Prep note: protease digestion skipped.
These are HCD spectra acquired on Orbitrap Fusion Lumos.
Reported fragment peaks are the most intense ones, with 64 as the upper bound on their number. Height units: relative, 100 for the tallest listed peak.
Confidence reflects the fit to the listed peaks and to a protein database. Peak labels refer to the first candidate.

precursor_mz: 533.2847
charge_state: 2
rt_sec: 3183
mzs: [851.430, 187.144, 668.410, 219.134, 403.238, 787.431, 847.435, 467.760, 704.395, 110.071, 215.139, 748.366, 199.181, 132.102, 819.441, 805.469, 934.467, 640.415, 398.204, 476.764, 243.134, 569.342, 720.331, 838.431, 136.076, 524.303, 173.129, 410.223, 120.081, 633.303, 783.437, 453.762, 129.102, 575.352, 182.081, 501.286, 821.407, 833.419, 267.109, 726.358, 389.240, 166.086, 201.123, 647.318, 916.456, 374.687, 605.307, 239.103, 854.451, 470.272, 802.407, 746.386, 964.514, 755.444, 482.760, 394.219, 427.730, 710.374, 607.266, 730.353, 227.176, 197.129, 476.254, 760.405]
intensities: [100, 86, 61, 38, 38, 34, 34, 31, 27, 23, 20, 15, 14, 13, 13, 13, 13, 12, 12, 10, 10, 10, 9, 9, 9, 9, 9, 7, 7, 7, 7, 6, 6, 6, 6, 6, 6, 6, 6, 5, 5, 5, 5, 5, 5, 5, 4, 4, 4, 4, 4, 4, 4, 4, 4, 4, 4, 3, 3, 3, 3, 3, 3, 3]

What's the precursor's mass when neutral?
Subtract 1.00728 from the m/z and multiply the result by 2: 1064.555 Da.

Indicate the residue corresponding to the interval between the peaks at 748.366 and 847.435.
The two peaks differ by 99.069; this matches valine (V), residue mass 99.068.

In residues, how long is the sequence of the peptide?
The peptide has 9 residues.

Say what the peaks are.
851.43  y7
187.14  a2
219.13  y2
787.43  y7-CH4SO
847.44  b7
704.40  y6
215.14  b2
748.37  b6
132.10  y1
819.44  a7
934.47  b8
783.44  b7-CH4SO
575.35  y5
501.29  p-CH4SO++
833.42  y7-H2O
201.12  y2-H2O
647.32  b5
916.46  b8-H2O
374.69  b6++
964.51  y8
482.76  y8++
730.35  b6-H2O
197.13  b2-H2O

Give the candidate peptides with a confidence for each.
TLM(ox)ERTVSL, probability 0.99
Likely interfering peptide: RLAEVVHEL, charge 2, m/z 533.31; its peaks: y3 398.20, b4 470.27, b5 569.34, b6 668.41, b7 805.47